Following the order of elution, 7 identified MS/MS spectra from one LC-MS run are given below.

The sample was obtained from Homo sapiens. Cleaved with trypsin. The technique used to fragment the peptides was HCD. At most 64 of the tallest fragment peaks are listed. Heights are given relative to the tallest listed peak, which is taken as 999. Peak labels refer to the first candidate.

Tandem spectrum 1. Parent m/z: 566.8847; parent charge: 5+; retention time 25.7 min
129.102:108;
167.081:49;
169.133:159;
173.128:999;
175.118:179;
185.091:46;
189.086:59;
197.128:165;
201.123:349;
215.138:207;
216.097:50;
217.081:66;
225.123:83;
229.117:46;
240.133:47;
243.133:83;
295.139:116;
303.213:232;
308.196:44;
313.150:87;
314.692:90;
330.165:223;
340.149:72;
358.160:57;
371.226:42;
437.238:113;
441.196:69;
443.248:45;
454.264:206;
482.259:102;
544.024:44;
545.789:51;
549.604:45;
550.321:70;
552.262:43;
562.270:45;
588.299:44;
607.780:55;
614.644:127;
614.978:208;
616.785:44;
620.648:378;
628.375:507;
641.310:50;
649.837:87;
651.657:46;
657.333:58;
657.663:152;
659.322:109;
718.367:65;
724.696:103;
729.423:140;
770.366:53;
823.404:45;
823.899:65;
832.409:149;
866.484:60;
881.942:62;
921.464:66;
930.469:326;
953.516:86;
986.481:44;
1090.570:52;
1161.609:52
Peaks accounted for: 167.081 -> internal PS-H2O, 169.133 -> internal PV-CO, 173.128 -> a2, 175.118 -> y1, 185.091 -> internal PS, 189.086 -> internal DT-CO, 197.128 -> internal PV, 201.123 -> b2, 215.138 -> internal LE-CO, 216.097 -> internal SQ, 217.081 -> internal DT, 225.123 -> internal LE-H2O, 229.117 -> internal LD, 243.133 -> internal LE, 295.139 -> internal PSQ-H2O, 303.213 -> y2, 313.150 -> internal PSQ, 314.692 -> y5(2+), 330.165 -> b3, 340.149 -> internal ELD-H2O, 358.160 -> internal ELD, 443.248 -> b4, 454.264 -> internal PVEK, 545.789 -> y9(2+), 562.270 -> internal PVNNH, 588.299 -> y15(3+), 620.648 -> y16(3+), 628.375 -> y5, 641.310 -> b6-H2O, 649.837 -> y11(2+), 659.322 -> b6, 718.367 -> y12(2+), 724.696 -> y19(3+), 729.423 -> y6, 823.404 -> y14-H2O(2+), 823.899 -> y14-NH3(2+), 832.409 -> y14(2+), 866.484 -> y7, 881.942 -> y15(2+), 921.464 -> y16-H2O(2+), 930.469 -> y16(2+), 953.516 -> y8, 1090.570 -> y9, 1161.609 -> y10
Sequences that fit:
#1 SLELDTPSQPVNNHHAHSHTPVEKR (confidence 99%)
Mods: none
Monoisotopic mass: 2829.3907 Da
Taxon: Homo sapiens

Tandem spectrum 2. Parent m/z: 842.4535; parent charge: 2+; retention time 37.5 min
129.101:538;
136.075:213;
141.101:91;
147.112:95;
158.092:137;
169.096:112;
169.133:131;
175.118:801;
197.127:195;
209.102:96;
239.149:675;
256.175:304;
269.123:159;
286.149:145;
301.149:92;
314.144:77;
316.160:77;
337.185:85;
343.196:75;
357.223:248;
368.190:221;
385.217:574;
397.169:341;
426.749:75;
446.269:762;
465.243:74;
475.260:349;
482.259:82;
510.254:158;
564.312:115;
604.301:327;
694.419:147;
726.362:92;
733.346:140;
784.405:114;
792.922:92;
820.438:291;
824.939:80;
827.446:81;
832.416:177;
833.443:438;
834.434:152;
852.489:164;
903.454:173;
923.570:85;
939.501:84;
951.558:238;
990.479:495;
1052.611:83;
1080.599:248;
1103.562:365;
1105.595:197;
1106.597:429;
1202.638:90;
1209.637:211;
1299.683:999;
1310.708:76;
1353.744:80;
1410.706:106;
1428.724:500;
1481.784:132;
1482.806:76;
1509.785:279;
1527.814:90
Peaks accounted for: 158.092 -> y1-NH3, 169.133 -> internal PV-CO, 175.118 -> y1, 197.127 -> internal PV, 239.149 -> b2-NH3, 256.175 -> b2, 286.149 -> y2-NH3, 301.149 -> internal TAQ, 357.223 -> a3, 368.190 -> b3-NH3, 385.217 -> b3, 426.749 -> b8(2+), 465.243 -> b4-NH3, 475.260 -> y4, 564.312 -> b5-NH3, 604.301 -> y5, 694.419 -> b6, 733.346 -> y6, 784.405 -> y14-NH3(2+), 792.922 -> y14(2+), 832.416 -> y7, 833.443 -> precursor-H2O(2+), 852.489 -> b8, 903.454 -> y8, 951.558 -> b9, 990.479 -> y9, 1052.611 -> a10, 1080.599 -> b10, 1103.562 -> y10, 1202.638 -> y11, 1209.637 -> b11, 1299.683 -> y12, 1410.706 -> y13-H2O, 1428.724 -> y13, 1481.784 -> a14, 1509.785 -> b14
Sequences that fit:
#1 VREPVISAVEQ(+0.98)TAQR (confidence 99%)
Mods: deamidation on Q11
Monoisotopic mass: 1682.8951 Da
Taxon: Homo sapiens

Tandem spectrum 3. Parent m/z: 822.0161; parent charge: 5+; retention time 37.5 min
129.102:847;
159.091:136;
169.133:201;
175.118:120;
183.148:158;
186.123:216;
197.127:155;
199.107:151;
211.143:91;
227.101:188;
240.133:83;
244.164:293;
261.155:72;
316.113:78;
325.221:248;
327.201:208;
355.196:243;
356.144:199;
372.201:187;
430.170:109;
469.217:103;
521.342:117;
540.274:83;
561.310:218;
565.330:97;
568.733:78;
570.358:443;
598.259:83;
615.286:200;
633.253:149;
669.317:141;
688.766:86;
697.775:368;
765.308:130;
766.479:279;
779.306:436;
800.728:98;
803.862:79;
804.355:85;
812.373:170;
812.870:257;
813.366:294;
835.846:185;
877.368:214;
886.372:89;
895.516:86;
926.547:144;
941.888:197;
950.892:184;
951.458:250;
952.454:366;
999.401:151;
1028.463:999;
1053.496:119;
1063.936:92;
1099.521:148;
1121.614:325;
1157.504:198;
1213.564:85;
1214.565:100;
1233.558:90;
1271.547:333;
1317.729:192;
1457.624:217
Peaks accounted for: 129.102 -> y1-H2O, 244.164 -> y2, 325.221 -> internal PVK, 327.201 -> internal PTK, 355.196 -> internal PEK, 356.144 -> internal EPE, 521.342 -> internal PVKPV, 561.310 -> y10(2+), 565.330 -> internal PEKPI, 568.733 -> b8(2+), 570.358 -> y5, 633.253 -> b9(2+), 688.766 -> b10-H2O(2+), 697.775 -> b10(2+), 766.479 -> y7, 779.306 -> b11(2+), 835.846 -> b12(2+), 877.368 -> b13-H2O(2+), 886.372 -> b13(2+), 895.516 -> y8, 926.547 -> y17(2+), 941.888 -> b14-H2O(2+), 950.892 -> b14(2+), 999.401 -> b7, 1063.936 -> b16(2+), 1121.614 -> y10, 1317.729 -> y12
Sequences that fit:
#1 EYERYEEHEEYITEPEKPIPVKPVPEEPVPTKPK (confidence 90%)
Mods: none
Monoisotopic mass: 4105.0572 Da
Taxon: Homo sapiens

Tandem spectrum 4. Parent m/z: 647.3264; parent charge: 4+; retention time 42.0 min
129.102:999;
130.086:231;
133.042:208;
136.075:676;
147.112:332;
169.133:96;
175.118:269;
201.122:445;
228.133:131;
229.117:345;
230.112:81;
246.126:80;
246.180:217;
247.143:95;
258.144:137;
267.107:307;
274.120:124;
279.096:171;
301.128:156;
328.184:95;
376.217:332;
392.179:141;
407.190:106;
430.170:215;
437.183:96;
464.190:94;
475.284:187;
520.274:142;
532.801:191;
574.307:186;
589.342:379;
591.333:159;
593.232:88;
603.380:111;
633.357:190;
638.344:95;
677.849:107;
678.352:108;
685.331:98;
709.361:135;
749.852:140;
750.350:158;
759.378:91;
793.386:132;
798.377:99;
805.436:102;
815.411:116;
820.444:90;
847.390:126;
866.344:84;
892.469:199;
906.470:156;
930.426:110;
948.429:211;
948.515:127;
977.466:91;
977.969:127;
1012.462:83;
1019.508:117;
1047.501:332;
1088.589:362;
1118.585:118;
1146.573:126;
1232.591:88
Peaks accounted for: 129.102 -> y1-H2O, 130.086 -> y1-NH3, 133.042 -> C(cam) immonium, 136.075 -> Y immonium, 147.112 -> y1, 258.144 -> y2-NH3, 376.217 -> y3, 392.179 -> internal YDL, 407.190 -> b3, 430.170 -> internal YHE, 437.183 -> internal C(+57.02)LY, 464.190 -> internal YYH, 475.284 -> y4, 520.274 -> b4, 593.232 -> internal YYHE, 603.380 -> y5, 633.357 -> b5, 677.849 -> y12(2+), 678.352 -> y12(2+) iso1, 685.331 -> b10(2+), 749.852 -> b11(2+), 750.350 -> b11(2+) iso1, 759.378 -> y13(2+), 793.386 -> b6, 798.377 -> b12(2+), 805.436 -> y7, 892.469 -> y8, 906.470 -> b7, 977.466 -> y16(2+), 977.969 -> y16(2+) iso1, 1047.501 -> b17-H2O(2+), 1088.589 -> y10, 1232.591 -> b9
Sequences that fit:
#1 KYDLLC(+57.02)LYYHEPVSSDKVTQK (confidence 99%)
Mods: carbamidomethylation on C6
Monoisotopic mass: 2585.2836 Da
Taxon: Homo sapiens

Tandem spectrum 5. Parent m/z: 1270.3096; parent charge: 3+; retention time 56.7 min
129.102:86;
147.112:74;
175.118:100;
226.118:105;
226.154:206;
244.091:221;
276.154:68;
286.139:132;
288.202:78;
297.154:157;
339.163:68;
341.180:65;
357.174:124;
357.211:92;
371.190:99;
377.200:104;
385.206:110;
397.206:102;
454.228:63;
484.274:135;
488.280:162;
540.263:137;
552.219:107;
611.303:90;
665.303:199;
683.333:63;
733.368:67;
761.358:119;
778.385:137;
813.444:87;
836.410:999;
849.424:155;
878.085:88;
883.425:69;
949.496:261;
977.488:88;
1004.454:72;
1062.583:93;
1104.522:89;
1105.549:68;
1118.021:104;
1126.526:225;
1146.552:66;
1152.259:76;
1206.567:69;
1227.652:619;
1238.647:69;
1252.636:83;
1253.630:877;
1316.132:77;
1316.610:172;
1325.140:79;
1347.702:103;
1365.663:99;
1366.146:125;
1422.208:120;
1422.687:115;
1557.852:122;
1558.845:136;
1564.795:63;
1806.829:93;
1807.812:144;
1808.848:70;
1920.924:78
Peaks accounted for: 129.102 -> y1-H2O, 147.112 -> y1, 226.118 -> internal GAP, 226.154 -> internal PK, 244.091 -> b2, 276.154 -> y2, 286.139 -> internal ADV, 297.154 -> internal PGAA, 339.163 -> b3-H2O, 341.180 -> internal PKD, 357.174 -> b3, 377.200 -> y3, 397.206 -> internal PIAD, 454.228 -> b4, 540.263 -> y4, 611.303 -> y5, 665.303 -> y6-NH3, 761.358 -> internal PKDC(+57.02)FI, 836.410 -> y8, 949.496 -> y9, 1004.454 -> b8, 1062.583 -> y10, 1118.021 -> b20-NH3(2+), 1126.526 -> b20(2+), 1347.702 -> y13, 1365.663 -> b25-NH3(2+), 1557.852 -> y15, 1558.845 -> y15 iso1
Sequences that fit:
#1 QDLPKDC(+57.02)FIIYQGHHGDVGAPIADVILPGAAYTEK (confidence 90%)
Mods: carbamidomethylation on C7
Monoisotopic mass: 3807.8930 Da
Taxon: Homo sapiens

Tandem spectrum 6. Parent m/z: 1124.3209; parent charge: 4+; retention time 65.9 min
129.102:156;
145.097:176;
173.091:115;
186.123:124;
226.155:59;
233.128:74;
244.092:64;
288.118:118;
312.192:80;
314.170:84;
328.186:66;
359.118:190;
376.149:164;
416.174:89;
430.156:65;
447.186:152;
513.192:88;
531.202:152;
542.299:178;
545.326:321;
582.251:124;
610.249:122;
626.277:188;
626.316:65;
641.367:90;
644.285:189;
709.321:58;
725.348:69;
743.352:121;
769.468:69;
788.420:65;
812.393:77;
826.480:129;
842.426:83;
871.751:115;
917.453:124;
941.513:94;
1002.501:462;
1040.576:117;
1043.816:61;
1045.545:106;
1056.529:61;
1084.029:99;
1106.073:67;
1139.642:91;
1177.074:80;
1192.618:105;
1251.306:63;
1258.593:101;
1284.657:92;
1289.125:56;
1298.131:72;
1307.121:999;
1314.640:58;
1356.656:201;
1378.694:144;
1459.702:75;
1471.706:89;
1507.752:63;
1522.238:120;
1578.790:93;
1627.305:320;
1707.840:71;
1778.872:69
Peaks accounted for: 129.102 -> y1-H2O, 145.097 -> a2, 173.091 -> b2, 186.123 -> internal GK, 226.155 -> internal KP, 244.092 -> internal DQ, 288.118 -> b3, 312.192 -> internal PLT, 314.170 -> internal VVD, 328.186 -> internal DLV, 359.118 -> internal DQD, 376.149 -> internal PYD, 416.174 -> b4, 430.156 -> internal ADQD, 447.186 -> internal PYDA, 513.192 -> b5-H2O, 531.202 -> b5, 542.299 -> internal PLTMV, 545.326 -> y5, 610.249 -> internal PYDAY, 626.277 -> b6-H2O, 641.367 -> internal PLTMVV, 644.285 -> b6, 725.348 -> b7-H2O, 743.352 -> b7, 788.420 -> y7, 842.426 -> b8, 871.751 -> y22(3+), 917.453 -> y8, 941.513 -> b18(2+), 1002.501 -> y17(2+), 1045.545 -> y9, 1056.529 -> b10, 1084.029 -> y18(2+), 1177.074 -> y20(2+), 1192.618 -> y10, 1251.306 -> y33(3+), 1258.593 -> y21(2+), 1298.131 -> y22-H2O(2+), 1307.121 -> y22(2+), 1356.656 -> y23(2+), 1378.694 -> y11, 1471.706 -> y25(2+), 1507.752 -> y12, 1522.238 -> y26(2+), 1578.790 -> y13, 1627.305 -> y28(2+), 1707.840 -> y14, 1778.872 -> y15
Sequences that fit:
#1 TADQDLVVDVGKPLTMVVPYDAYPKAEAEWFKENEPLSTK (confidence 99%)
Mods: none
Monoisotopic mass: 4493.2352 Da
Taxon: Homo sapiens

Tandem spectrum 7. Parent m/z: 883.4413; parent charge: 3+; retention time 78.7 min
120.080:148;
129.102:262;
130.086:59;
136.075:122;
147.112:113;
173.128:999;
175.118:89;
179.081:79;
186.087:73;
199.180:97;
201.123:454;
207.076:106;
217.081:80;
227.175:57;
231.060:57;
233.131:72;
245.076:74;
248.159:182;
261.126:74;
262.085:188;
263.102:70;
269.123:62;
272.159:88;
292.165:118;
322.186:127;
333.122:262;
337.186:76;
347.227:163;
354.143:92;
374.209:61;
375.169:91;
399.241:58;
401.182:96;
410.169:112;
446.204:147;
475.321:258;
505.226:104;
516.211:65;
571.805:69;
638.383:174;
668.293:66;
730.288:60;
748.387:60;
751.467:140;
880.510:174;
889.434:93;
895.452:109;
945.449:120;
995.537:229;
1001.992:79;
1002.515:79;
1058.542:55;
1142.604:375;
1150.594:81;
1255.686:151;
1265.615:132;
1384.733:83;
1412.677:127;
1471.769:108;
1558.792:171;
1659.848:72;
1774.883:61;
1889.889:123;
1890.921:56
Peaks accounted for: 120.080 -> F immonium, 129.102 -> y1-H2O, 130.086 -> y1-NH3, 136.075 -> Y immonium, 147.112 -> y1, 173.128 -> a2, 186.087 -> internal AN, 199.180 -> internal LI-CO, 201.123 -> b2, 217.081 -> internal DT, 227.175 -> internal LI, 231.060 -> internal DD, 233.131 -> internal M(+15.99)L-CO, 245.076 -> internal DE, 248.159 -> y2, 261.126 -> internal M(+15.99)L, 262.085 -> internal NM(+15.99), 263.102 -> internal FD, 272.159 -> b3, 292.165 -> internal YK, 333.122 -> internal ANM(+15.99), 347.227 -> y3, 374.209 -> internal M(+15.99)LI, 375.169 -> internal NM(+15.99)L, 446.204 -> internal ANM(+15.99)L, 475.321 -> y4, 505.226 -> internal EIFD, 516.211 -> b5-NH3, 571.805 -> y9(2+), 638.383 -> y5, 751.467 -> y6, 880.510 -> y7, 945.449 -> y16(2+), 995.537 -> y8, 1001.992 -> y17(2+), 1058.542 -> y18(2+), 1142.604 -> y9, 1255.686 -> y10, 1265.615 -> y22-NH3(2+), 1384.733 -> y11, 1471.769 -> y12, 1558.792 -> y13, 1659.848 -> y14, 1889.889 -> y16
Sequences that fit:
#1 TVANM(+15.99)LIDDTSSEIFDELYKVTK (confidence 99%)
Mods: oxidation on M5
Monoisotopic mass: 2647.2939 Da
Taxon: Homo sapiens